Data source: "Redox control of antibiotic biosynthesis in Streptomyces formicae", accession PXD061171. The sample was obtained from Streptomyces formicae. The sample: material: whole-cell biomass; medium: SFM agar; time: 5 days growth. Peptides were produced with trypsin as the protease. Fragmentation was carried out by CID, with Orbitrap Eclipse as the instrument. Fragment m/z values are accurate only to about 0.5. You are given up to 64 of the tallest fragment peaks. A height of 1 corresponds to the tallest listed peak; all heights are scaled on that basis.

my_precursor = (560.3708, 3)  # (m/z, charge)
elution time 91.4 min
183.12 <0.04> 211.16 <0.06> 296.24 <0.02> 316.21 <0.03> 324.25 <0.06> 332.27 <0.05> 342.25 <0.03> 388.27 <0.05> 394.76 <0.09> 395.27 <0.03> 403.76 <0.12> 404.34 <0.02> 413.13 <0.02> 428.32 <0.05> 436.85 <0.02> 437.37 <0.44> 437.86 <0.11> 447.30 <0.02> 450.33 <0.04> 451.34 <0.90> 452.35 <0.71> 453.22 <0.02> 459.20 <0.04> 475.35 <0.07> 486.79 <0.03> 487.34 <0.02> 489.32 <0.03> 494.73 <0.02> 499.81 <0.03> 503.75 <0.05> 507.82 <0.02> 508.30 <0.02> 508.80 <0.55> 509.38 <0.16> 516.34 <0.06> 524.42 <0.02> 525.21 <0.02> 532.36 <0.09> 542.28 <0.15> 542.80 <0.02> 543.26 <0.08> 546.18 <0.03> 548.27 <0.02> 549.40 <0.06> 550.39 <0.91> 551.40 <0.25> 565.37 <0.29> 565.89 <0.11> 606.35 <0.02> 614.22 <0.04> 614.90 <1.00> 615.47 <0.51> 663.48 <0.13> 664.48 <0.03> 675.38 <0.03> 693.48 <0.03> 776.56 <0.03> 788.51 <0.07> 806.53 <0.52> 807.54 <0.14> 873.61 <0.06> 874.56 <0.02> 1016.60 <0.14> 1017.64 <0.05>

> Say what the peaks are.
451.34 (y1), 550.39 (y2), 663.48 (y3), 332.27 (y3 2+), 776.56 (y4), 873.61 (y5), 437.37 (y5 2+), 606.35 (b3), 693.48 (b4), 806.53 (b5), 403.76 (b5 2+), 1016.60 (b7), 508.80 (b7 2+), 565.37 (b8 2+), 614.90 (b9 2+), 532.36 (y2-H2O), 675.38 (b4-H2O), 788.51 (b5-H2O), 394.76 (b5-H2O 2+), 499.81 (b7-H2O 2+), 551.40 (y2 isotope), 664.48 (y3 isotope), 807.54 (b5 isotope), 874.56 (y5 isotope), 1017.64 (b7 isotope)

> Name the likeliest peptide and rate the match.
1. (tmtpro)-SLTSLPLIVK(tmtpro): confident, 99%

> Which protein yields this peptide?
Lactate 2-monooxygenase (KY5_0994, A0A291Q327), residues 255 to 264.

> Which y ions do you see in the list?
y1, y2, y3, y4 and y5.

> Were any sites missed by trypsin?
Zero missed sites.